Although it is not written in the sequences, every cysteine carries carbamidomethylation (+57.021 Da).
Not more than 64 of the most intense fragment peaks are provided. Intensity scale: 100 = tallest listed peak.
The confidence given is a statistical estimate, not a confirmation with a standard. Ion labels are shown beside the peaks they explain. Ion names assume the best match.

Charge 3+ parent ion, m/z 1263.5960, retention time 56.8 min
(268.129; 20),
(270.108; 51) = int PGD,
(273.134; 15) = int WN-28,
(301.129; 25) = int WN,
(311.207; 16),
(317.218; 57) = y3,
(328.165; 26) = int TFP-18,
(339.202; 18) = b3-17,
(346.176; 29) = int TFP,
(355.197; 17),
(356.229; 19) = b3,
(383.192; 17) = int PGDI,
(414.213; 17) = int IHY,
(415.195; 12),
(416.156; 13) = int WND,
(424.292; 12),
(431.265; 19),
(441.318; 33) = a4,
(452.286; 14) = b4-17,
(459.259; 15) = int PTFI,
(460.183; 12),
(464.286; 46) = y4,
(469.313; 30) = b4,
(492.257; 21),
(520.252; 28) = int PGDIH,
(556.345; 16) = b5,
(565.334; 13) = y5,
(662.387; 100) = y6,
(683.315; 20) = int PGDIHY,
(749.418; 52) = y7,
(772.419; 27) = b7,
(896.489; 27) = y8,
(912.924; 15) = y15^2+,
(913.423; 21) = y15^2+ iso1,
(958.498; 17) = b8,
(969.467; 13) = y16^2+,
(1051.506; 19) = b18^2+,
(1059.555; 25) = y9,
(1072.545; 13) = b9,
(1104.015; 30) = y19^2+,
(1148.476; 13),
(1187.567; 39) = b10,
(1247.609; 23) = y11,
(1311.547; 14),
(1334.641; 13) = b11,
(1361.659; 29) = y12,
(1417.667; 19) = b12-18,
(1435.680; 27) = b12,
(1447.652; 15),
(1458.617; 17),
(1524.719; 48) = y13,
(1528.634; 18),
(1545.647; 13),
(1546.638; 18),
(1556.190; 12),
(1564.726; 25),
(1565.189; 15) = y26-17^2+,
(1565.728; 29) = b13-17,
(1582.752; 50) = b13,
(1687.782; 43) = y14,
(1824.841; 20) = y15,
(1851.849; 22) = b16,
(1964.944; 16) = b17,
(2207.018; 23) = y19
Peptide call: KLNISSEWNDFTFPGDIHYYNGMYFSPTFIGK
ID confidence: 99%
Also possible: none
Error: +0.1 ppm
Cleavages seen: 23 of 31
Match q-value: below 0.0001
Protein match: Exported protein, putative phage protein (VSAL_I1922, B6EGM7)
Organism: Aliivibrio salmonicida
Precursor neutral mass: 3787.766 Da

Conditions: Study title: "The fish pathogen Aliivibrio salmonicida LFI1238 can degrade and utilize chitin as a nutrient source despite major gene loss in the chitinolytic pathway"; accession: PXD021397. In terms of species, the sample is from Aliivibrio salmonicida LFI1238. Proteins were subjected to digestion with trypsin. Recorded with HCD fragmentation (instrument: Q Exactive).